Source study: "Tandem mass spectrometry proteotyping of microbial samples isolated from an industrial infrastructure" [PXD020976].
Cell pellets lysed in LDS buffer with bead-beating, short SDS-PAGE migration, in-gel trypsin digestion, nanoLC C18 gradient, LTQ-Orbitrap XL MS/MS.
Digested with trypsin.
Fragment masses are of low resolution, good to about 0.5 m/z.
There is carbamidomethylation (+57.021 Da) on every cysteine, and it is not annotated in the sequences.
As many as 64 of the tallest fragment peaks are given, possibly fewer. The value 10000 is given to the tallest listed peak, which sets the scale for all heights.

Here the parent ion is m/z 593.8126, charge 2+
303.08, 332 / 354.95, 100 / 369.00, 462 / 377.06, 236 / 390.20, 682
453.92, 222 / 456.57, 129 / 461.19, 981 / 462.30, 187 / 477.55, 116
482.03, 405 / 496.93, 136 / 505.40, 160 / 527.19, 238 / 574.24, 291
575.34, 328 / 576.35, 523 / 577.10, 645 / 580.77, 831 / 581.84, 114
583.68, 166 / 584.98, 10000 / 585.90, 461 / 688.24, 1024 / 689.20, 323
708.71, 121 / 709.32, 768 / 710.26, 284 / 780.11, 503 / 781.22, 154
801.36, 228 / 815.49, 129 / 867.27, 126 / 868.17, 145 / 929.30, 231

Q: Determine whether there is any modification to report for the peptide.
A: No, none to report.

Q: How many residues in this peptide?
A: Number of residues: 11.

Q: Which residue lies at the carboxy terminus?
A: It is arginine (R).

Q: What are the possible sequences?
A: QEQINLASGAR
Chance of being right: 99%

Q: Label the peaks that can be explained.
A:
y3+ 303.08
b3-NH3+ 369.00
y4+ 390.20
y5+ 461.19
y5+ isotope 462.30
b4-NH3+ 482.03
y6+ 574.24
precursor-H2O++ 584.98
y7+ 688.24
y7+ isotope 689.20
b6-NH3+ 709.32
b6-NH3+ isotope 710.26
y8+ 801.36
y9+ 929.30

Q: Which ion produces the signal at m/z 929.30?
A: m/z 929.30 corresponds to y9+, i.e. the last 9 residues (QINLASGAR), charge 1+.

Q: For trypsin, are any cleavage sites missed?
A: Zero.

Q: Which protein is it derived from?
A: Protein QmcA (qmcA, A0ABN9I2W1, Ralstonia pickettii), residues 197 to 207; number of other genes with the same peptide: 2.